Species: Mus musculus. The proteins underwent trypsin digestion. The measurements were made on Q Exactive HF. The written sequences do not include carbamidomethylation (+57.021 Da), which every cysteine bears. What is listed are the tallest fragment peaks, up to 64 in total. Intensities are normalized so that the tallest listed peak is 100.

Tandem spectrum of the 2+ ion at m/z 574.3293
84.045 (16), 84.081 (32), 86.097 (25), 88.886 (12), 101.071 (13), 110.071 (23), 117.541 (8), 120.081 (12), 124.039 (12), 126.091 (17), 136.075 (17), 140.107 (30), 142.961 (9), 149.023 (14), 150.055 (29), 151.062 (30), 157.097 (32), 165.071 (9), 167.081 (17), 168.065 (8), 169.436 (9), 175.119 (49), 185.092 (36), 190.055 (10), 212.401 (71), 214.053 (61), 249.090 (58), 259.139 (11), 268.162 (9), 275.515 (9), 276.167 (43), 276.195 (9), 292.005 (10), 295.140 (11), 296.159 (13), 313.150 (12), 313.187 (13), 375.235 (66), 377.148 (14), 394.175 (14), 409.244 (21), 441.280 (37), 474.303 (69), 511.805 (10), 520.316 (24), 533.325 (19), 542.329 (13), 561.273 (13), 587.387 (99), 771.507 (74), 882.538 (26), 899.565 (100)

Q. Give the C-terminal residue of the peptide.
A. That is arginine (R).

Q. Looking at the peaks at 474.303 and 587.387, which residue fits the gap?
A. The gap comes to 113.084. The residue that fits is leucine or isoleucine (L/I), residue mass 113.084.

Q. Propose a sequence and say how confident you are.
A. TM[+15.9949]QK[+56.0262]LVVTR (prob. 0.90)

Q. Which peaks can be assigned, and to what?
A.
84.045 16 imm Q-NH3
84.081 32 ?
86.097 25 imm L/I
88.886 12 ?
101.071 13 imm Q
110.071 23 ?
117.541 8 ?
120.081 12 ?
124.039 12 ?
126.091 17 ?
136.075 17 ?
140.107 30 ?
142.961 9 ?
149.023 14 ?
150.055 29 ?
151.062 30 ?
157.097 32 ?
165.071 9 ?
167.081 17 ?
168.065 8 ?
169.436 9 ?
175.119 49 y1+
185.092 36 b2-CH4SO+
190.055 10 ?
212.401 71 ?
214.053 61 ?
249.090 58 b2+
259.139 11 y2-NH3+
268.162 9 ?
275.515 9 ?
276.167 43 y2+
276.195 9 ?
292.005 10 ?
295.140 11 ?
296.159 13 ?
313.150 12 b3-CH4SO+
313.187 13 internal QK[+56.0262]
375.235 66 y3+
377.148 14 b3+
394.175 14 ?
409.244 21 ?
441.280 37 y7-H2O++
474.303 69 y4+
511.805 10 ?
520.316 24 ?
533.325 19 ?
542.329 13 p-CH4SO++
561.273 13 b4+
587.387 99 y5+
771.507 74 y6+
882.538 26 y7-NH3+
899.565 100 y7+

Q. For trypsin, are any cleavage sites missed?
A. No site was missed.

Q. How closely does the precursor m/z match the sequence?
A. Theory gives m/z 574.3288; the error is then +0.8 ppm.

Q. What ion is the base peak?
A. mz=899.565; ion=y7+; description=the last 7 residues (QKLVVTR), charge 1+

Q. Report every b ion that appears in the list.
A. b2, b3 and b4.